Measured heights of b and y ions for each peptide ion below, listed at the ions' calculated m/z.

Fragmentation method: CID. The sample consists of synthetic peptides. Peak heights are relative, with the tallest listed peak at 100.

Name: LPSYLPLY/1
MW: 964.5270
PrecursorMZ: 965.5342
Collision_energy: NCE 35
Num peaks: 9
298.176 1 b3
392.218 22 y3
461.239 44 b4
505.302 13 y4
574.324 100 b5
671.376 7 b6
755.397 3 y6
784.460 43 b7
852.450 6 y7

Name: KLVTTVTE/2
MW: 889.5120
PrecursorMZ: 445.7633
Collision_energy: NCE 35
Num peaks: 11
148.060 29 y1
242.186 4 b2
249.108 85 y2
341.255 43 b3
348.177 12 y3
372.237 18 b7++
543.350 14 b5
550.272 44 y5
642.419 100 b6
649.340 7 y6
743.466 84 b7

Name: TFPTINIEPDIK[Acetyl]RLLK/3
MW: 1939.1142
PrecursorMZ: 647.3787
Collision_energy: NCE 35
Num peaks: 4
249.123 6 b2
690.914 1 y11++
797.980 1 y13++
846.506 100 y14++

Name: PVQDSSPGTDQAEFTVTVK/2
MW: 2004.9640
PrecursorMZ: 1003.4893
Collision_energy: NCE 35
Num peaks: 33
325.187 6 b3
347.229 8 y3
440.214 14 b4
446.297 3 y4
527.246 6 b5
547.345 6 y5
569.293 2 y10++
614.278 23 b6
694.413 11 y6
696.854 8 y13++
711.331 1 b7
740.370 2 y14++
768.352 2 b8
823.456 8 y7
841.399 1 y16++
869.400 3 b9
894.493 7 y8
905.429 16 y17++
984.427 8 b10
1022.552 8 y9
1112.485 2 b11
1137.579 11 y10
1183.523 3 b12
1238.626 3 y11
1295.648 8 y12
1312.565 8 b13
1392.701 100 y13
1459.634 4 b14
1479.733 15 y14
1560.681 2 b15
1566.765 10 y15
1659.750 4 b16
1681.792 5 y16

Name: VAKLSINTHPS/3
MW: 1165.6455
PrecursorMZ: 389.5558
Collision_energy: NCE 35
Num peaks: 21
171.113 9 b2
203.103 16 y2
221.108 4 y4++
278.130 7 y5++
306.708 10 b6++
334.672 4 y6++
340.162 4 y3
363.729 5 b7++
378.188 24 y7++
412.292 1 b4
414.253 3 b8++
434.730 1 y8++
441.209 13 y4
482.782 17 b9++
498.777 60 y9++
499.324 45 b5
534.296 100 y10++
555.252 35 y5
612.408 4 b6
755.368 2 y7
868.452 2 y8

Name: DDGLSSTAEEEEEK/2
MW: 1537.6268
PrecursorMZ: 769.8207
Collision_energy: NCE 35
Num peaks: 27
231.061 4 b2
276.155 4 y2
288.083 17 b3
401.167 19 b4
405.198 4 y3
488.199 15 b5
534.241 10 y4
569.741 3 y10++
575.231 4 b6
626.283 6 y11++
654.794 22 y12++
663.283 18 y5
676.278 14 b7
712.307 3 y13++
747.316 13 b8
792.326 25 y6
863.363 55 y7
876.358 8 b9
964.411 38 y8
1005.401 6 b10
1051.443 51 y9
1134.443 8 b11
1138.475 100 y10
1251.559 1 y11
1263.486 5 b12
1308.580 2 y12
1392.529 7 b13

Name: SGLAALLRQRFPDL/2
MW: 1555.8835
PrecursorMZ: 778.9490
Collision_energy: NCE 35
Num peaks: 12
344.182 1 y3
400.219 1 b5
491.250 2 y4
513.303 2 b6
533.828 10 b10++
607.362 3 b11++
647.351 2 y5
655.888 2 b12++
706.922 2 y12++
713.402 100 b13++
735.433 2 y13++
910.547 1 b9

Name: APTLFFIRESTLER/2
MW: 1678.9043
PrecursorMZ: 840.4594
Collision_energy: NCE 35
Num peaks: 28
270.145 4 b3
304.162 4 y2
383.229 11 b4
417.246 9 y3
502.280 11 y8++
518.293 9 y4
530.297 7 b5
575.814 7 y9++
605.325 70 y5
632.340 4 b11++
649.349 11 y10++
677.366 11 b6
705.891 17 y11++
734.368 48 y6
753.404 2 b13++
756.414 20 y12++
790.450 9 b7
804.941 9 y13++
890.469 4 y7
946.551 24 b8
1003.553 7 y8
1075.594 46 b9
1150.621 7 y9
1162.625 11 b10
1263.673 15 b11
1297.690 4 y10
1376.757 17 b12
1505.800 100 b13